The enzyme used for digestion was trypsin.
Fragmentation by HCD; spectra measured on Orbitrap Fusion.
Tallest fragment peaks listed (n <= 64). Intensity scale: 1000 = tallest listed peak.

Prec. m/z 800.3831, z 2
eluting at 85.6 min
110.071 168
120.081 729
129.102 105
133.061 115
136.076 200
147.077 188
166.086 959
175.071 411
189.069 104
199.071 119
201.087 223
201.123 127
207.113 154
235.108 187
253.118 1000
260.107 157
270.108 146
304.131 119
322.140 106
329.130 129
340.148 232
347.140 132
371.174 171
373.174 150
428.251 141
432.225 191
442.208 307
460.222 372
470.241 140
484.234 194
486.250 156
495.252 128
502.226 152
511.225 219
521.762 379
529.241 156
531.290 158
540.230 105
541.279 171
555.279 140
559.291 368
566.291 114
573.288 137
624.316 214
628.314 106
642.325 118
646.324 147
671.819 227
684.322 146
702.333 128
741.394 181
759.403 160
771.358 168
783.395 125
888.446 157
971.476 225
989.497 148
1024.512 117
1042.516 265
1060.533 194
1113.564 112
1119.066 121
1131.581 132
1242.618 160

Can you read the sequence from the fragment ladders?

Precursor m/z 800.3831 at 2+ works out to 1598.752 Da neutral mass.

y series (read from the C-terminus; start 19.018, water plus a proton):
y1 166.086: +147.068 = F
y2 253.118: +87.032 = S
y3 340.148: +87.030 = S
y5 540.230: +200.082 = a mass that would fit A + E
Remaining mass between the last y ion and MH+: 1059.53 = a gap (residues unknown)

Series: b; read from: N-terminus; start: a proton (1.007):
b2 189.069: +188.062 = a mass that would fit G + M, or S + T
b3 260.107: +71.038 = A
b4 347.140: +87.033 = S
b5 460.222: +113.082 = L/I
b6 559.291: +99.069 = V
b7 646.324: +87.033 = S
b8 759.403: +113.079 = L/I
b9 888.446: +129.043 = E
b10 989.497: +101.051 = T
b11 1060.533: +71.036 = A
b12 1131.581: +71.048 = A

The complement of y 340.148 lies 129.04 from b 1131.581: E

Combined: <gap 188.062>ASLVSLETAAESSF. These steps give only the mass of each gap. Leu and Ile weigh the same, so both are written L.

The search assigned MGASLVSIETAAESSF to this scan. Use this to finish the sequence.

188.062: MG, 188.062 by calculation
Total: 1598.750 Da calculated, 1598.752 Da from the precursor.

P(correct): 99%
Matched peaks:
ion	m/z
y1	166.09
y2	253.12
y3	340.15
y5	540.23
b2	189.07
b3	260.11
b4	347.14
b5	460.22
b6	559.29
b7	646.32
b8	759.40
b9	888.45
b10	989.50
b11	1060.53
b12	1131.58
y2-H2O	235.11
y3-H2O	322.14
b4-H2O	329.13
b5-H2O	442.21
b6-H2O	541.28
b7-H2O	628.31
b8-H2O	741.39
b11-H2O	1042.52
b12-H2O	1113.56
a5	432.23
int(SS-CO)	147.08
int(SS)	175.07
int(AE)	201.09
int(SL)	201.12
int(ETAA)	373.17
imm(F)	120.08